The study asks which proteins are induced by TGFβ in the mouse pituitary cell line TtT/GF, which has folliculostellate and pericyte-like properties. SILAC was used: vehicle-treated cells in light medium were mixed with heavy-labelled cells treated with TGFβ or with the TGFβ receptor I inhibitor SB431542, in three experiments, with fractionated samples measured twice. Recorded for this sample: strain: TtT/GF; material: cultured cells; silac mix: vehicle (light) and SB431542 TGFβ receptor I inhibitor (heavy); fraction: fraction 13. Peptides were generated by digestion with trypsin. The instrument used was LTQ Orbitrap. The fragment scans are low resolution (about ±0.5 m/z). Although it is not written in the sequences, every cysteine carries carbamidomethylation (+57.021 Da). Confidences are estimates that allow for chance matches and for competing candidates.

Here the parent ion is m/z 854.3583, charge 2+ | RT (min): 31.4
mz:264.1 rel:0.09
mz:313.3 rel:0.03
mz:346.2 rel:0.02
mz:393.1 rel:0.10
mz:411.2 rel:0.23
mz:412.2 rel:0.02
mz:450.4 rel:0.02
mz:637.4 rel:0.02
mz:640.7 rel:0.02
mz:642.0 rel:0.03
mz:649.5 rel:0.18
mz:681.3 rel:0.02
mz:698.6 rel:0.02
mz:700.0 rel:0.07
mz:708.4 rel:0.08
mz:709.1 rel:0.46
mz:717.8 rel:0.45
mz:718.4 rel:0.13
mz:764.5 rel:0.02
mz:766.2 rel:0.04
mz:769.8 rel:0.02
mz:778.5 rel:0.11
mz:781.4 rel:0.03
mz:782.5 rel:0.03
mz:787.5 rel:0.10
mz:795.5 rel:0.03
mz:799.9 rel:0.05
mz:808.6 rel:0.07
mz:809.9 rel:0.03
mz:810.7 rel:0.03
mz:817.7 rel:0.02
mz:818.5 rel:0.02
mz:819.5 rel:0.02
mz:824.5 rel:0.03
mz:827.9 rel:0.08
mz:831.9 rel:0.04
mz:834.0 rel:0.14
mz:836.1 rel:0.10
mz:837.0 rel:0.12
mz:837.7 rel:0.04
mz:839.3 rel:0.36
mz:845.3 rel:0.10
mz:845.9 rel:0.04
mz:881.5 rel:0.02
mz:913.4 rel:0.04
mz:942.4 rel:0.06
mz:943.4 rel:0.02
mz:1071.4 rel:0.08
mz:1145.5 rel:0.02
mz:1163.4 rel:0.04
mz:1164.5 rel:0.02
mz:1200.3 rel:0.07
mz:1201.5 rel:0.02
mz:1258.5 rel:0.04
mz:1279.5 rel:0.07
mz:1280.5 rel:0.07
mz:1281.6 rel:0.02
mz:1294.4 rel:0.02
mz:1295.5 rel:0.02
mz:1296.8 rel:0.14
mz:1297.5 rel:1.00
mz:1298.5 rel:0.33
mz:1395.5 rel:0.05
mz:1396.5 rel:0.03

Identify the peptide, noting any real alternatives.
* SWHPEEFNCAHCK[+6.0201], probability 99%

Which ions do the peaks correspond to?
y2 313.3; b3-H2O 393.1; b3 411.2; b3 13C 412.2; b5 637.4; y10++ 649.5; y5 681.3; y11-H2O++ 709.1; y11++ 717.8; b6 766.2; b12++ 778.5; y6 795.5; precursor-H2O++ 845.3; b7 913.4; y7 942.4; y7 13C 943.4; y8 1071.4; b10 1258.5; y10-H2O 1279.5; y10 1297.5; y10 13C 1298.5; b11 1395.5; b11 13C 1396.5

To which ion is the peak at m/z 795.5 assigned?
m/z 795.5: y6, the last 6 residues (NCAHCK), charge 1+.

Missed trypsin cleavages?
None were missed.

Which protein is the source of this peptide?
PDZ and LIM domain protein 5 (Pdlim5, Q8CI51), residues 433 to 445.